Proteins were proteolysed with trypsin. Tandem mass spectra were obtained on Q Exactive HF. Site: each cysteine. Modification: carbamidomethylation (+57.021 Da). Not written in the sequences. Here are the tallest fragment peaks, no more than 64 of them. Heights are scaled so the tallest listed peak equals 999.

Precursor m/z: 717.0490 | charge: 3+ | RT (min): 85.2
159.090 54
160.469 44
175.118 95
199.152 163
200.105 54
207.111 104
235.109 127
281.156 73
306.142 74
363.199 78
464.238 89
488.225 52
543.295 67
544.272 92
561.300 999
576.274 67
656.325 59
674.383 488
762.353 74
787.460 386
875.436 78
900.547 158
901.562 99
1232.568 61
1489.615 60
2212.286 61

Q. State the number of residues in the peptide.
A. Its length is 20 residues.

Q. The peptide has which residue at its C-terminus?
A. That is arginine (R).

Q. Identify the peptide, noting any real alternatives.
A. YAAAQAWLTDSALIIPTTSR (confidence 99%)

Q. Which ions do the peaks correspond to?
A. y5 at 561.30, y6 at 674.38, y7 at 787.46, y8 at 900.55, b2 at 235.11, a2 at 207.11, y1 at 175.12, y5-NH3 at 544.27, y4 at 464.24, b8 at 875.44, y3 at 363.20, b7 at 762.35, b3 at 306.14, y5++ at 281.16, b6 at 576.27, y5-H2O at 543.30, b12-NH3 at 1232.57, immonium W at 159.09

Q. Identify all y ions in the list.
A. y1, y3, y4, y5, y6, y7 and y8.